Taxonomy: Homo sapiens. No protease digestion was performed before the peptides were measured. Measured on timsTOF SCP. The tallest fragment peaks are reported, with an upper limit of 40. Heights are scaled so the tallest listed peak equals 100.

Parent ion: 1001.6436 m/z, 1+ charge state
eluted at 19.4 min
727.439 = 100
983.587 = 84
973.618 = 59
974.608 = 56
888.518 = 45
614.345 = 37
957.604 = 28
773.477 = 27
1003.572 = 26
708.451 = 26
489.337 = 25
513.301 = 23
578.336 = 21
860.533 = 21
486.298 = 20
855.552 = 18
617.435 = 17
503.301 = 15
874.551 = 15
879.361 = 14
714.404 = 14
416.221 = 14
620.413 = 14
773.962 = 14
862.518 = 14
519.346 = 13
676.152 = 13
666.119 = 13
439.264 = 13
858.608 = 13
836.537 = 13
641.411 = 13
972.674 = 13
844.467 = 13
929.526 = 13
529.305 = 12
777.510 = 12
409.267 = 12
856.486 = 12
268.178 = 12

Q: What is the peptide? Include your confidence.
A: VVDAKTLKK (confidence 99%)

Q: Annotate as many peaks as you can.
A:
489.337 → y4
513.301 → b5
614.345 → b6
617.435 → y5
727.439 → b7
855.552 → b8

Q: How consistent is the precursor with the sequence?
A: We calculate m/z 1001.6354, so the error is +8.2 ppm.

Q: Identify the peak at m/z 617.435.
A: What appears at m/z 617.435 is y5, namely the last 5 residues (KTLKK), charge 1+.

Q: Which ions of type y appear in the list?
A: y4 and y5.

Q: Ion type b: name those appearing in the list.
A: b5, b6, b7 and b8.